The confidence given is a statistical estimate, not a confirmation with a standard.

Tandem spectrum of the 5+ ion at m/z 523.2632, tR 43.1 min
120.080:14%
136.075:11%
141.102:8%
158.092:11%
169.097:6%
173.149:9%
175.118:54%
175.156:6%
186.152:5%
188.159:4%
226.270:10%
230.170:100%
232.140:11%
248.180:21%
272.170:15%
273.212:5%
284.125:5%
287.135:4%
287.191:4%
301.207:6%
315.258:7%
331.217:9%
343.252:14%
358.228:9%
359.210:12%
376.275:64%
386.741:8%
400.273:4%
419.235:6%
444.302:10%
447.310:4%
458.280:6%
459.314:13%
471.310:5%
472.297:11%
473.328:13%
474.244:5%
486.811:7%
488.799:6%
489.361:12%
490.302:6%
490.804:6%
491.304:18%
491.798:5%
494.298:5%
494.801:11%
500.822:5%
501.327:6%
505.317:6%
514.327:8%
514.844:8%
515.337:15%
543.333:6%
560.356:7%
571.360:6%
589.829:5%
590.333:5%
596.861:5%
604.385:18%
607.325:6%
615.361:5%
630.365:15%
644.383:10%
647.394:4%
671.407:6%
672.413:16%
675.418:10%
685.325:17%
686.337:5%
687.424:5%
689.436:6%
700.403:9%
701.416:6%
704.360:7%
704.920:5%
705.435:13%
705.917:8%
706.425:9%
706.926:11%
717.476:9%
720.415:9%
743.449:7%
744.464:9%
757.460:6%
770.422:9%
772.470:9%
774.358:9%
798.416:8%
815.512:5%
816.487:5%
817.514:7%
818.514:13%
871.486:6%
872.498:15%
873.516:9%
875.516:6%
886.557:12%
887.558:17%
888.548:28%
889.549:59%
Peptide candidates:
1. [+229.1629]-EIVEHLLDHGAEVNHEDVDGR [0.90]
Calculated monoisotopic mass: 2611.2829 Da
Bond coverage: 8 of 20
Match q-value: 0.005
Protein match: Ankyrin repeat domain-containing protein 50 (ANKRD50, Q9ULJ7)
Measured neutral mass: 2611.280 Da
Order taken from the database: L6-D8, H9-D19
Assignments: 158.092 y1-NH3, 175.118 y1, 230.170 tag ion, 232.140 y2, 331.217 a1, 359.210 b1, 419.235 b5++, 444.302 a2, 472.297 b2, 571.360 b3, 589.829 b8++, 590.333 b8++ 13C, 672.413 a4, 700.403 b4

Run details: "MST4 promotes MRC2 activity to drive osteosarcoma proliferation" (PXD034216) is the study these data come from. Taxon: Homo sapiens. Sample details: strain: SaOS-2; material: osteosarcoma cells; tmt mix: MST4 overexpression and empty vector control, three replicates each. Peptides were produced with trypsin as the protease. Fragmentation: HCD; instrument: Orbitrap Fusion.